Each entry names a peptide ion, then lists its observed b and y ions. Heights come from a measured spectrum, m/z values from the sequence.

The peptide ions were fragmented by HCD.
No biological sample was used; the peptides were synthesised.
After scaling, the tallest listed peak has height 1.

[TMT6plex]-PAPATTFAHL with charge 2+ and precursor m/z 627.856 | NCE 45
398.260 [1.00] "b2"
269.161 [0.55] "y2"
768.445 [0.36] "b6"
566.350 [0.32] "b4"
667.398 [0.31] "b5"
915.514 [0.13] "b7"
340.198 [0.04] "y3"
986.551 [0.04] "b8"
327.223 [0.03] "b1"
495.313 [0.03] "b3"
429.229 [0.01] "y8²⁺"

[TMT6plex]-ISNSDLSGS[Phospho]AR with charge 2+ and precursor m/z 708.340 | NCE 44
746.388 [1.00] "b5"
175.119 [0.86] "y1"
343.254 [0.65] "b1"
246.156 [0.29] "y2"
430.286 [0.28] "b2"
544.329 [0.19] "b3"
631.361 [0.17] "b4"
859.472 [0.11] "b6"
946.504 [0.06] "b7"

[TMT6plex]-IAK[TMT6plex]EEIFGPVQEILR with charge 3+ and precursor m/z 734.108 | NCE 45
515.321 [1.00] "b5²⁺"
175.119 [0.73] "y1"
673.908 [0.66] "b8²⁺"
343.254 [0.41] "b1"
571.863 [0.40] "b6²⁺"
911.531 [0.29] "y8"
450.800 [0.27] "b4²⁺"
1058.599 [0.26] "y9"
645.397 [0.25] "b7²⁺"
401.287 [0.23] "y3"
414.291 [0.21] "b2"
854.509 [0.16] "y7"
288.203 [0.13] "y2"
1171.683 [0.13] "y10"
658.388 [0.12] "y5"
1029.635 [0.11] "b5"
386.278 [0.09] "b3²⁺"
1300.726 [0.09] "y11"
530.330 [0.08] "y4"
771.968 [0.08] "b10²⁺"
1429.769 [0.08] "y12"
757.457 [0.07] "y6"
722.434 [0.06] "b9²⁺"
900.592 [0.05] "b4"
1142.719 [0.04] "b6"
929.535 [0.03] "y14²⁺"
1346.808 [0.03] "b8"
771.549 [0.02] "b3"
835.998 [0.02] "b11²⁺"
1289.787 [0.02] "b7"

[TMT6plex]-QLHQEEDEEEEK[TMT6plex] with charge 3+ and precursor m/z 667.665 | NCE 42
376.276 [1.00] "y1"
471.313 [0.85] "b2"
358.229 [0.76] "b1"
608.372 [0.60] "b3"
505.318 [0.57] "y2"
368.719 [0.48] "b4²⁺"
634.361 [0.41] "y3"
433.240 [0.34] "b5²⁺"
304.690 [0.26] "b3²⁺"
555.275 [0.24] "b7²⁺"
763.404 [0.20] "y4"
892.446 [0.13] "y5"
497.761 [0.11] "b6²⁺"
1007.473 [0.11] "y6"

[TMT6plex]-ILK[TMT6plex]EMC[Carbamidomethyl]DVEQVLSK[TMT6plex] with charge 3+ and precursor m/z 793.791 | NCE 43
674.872 [1.00] "b7²⁺"
463.308 [0.90] "y2"
576.392 [0.67] "y3"
343.254 [0.57] "b1"
376.276 [0.57] "y1"
471.823 [0.30] "b4²⁺"
456.338 [0.23] "b2"
788.928 [0.20] "b9²⁺"
407.302 [0.13] "b3²⁺"
724.406 [0.12] "b8²⁺"
537.343 [0.10] "b5²⁺"
852.957 [0.10] "b10²⁺"
803.519 [0.09] "y5"
617.359 [0.07] "b6²⁺"
932.561 [0.07] "y6"
813.596 [0.04] "b3"
942.639 [0.04] "b4"
1031.630 [0.04] "y7"
1348.737 [0.04] "b7"
1073.679 [0.02] "b5"
1146.657 [0.01] "y8"
1306.687 [0.01] "y9"
1437.728 [0.01] "y10"

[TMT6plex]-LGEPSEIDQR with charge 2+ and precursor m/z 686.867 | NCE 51
303.178 [1.00] "y2"
175.119 [0.60] "y1"
529.318 [0.42] "b3"
400.276 [0.29] "b2"
343.254 [0.26] "b1"
713.403 [0.07] "b5"
626.371 [0.05] "b4"
842.446 [0.03] "b6"
418.204 [0.02] "y3"
531.289 [0.02] "y4"
844.416 [0.02] "y7"

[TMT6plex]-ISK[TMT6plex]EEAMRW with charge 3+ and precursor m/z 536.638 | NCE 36
558.837 [1.00] "b6²⁺"
523.318 [0.99] "b5²⁺"
624.357 [0.61] "b7²⁺"
458.797 [0.31] "b4²⁺"
563.276 [0.23] "y4"
343.254 [0.20] "b1"
692.318 [0.13] "y5"
394.276 [0.12] "b3²⁺"
205.097 [0.10] "y1"
589.813 [0.06] "y7²⁺"
821.361 [0.06] "y6"
430.286 [0.05] "b2"
361.198 [0.04] "y2"
492.239 [0.03] "y3"
1265.651 [0.02] "y8"

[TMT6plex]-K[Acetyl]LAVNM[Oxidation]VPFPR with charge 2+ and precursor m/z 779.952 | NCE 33
400.276 [1.00] "b1"
513.360 [0.45] "b2"
516.293 [0.42] "y4"
584.397 [0.36] "b3"
683.465 [0.29] "b4"
797.508 [0.24] "b5"
272.172 [0.20] "y2"
472.775 [0.19] "b6²⁺"
175.119 [0.18] "y1"
1159.629 [0.14] "y10"
615.361 [0.13] "y5"
944.544 [0.12] "b6"
1043.612 [0.11] "b7"
1046.545 [0.08] "y9"
399.258 [0.06] "b5²⁺"
876.440 [0.06] "y7"
975.508 [0.05] "y8"
1287.733 [0.04] "b9"
1384.786 [0.03] "b10"

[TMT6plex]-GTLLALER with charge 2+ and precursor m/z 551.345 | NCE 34
175.119 [1.00] "y1"
685.445 [0.42] "b5"
614.407 [0.27] "b4"
927.571 [0.26] "b7"
798.529 [0.21] "b6"
501.323 [0.16] "b3"
388.239 [0.07] "b2"
287.192 [0.05] "b1"
488.283 [0.05] "y4"
601.367 [0.04] "y5"
714.451 [0.04] "y6"
304.162 [0.03] "y2"
815.499 [0.03] "y7"
417.246 [0.02] "y3"

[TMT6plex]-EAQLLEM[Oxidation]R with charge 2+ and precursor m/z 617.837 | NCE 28
913.519 [1.00] "b6"
322.154 [0.73] "y2"
671.393 [0.45] "b4"
784.477 [0.41] "b5"
175.119 [0.36] "y1"
359.213 [0.34] "b1"
558.308 [0.25] "b3"
430.250 [0.12] "b2"
876.461 [0.11] "y7"
1060.555 [0.09] "b7"
677.365 [0.05] "y5"
805.424 [0.05] "y6"
451.197 [0.04] "y3"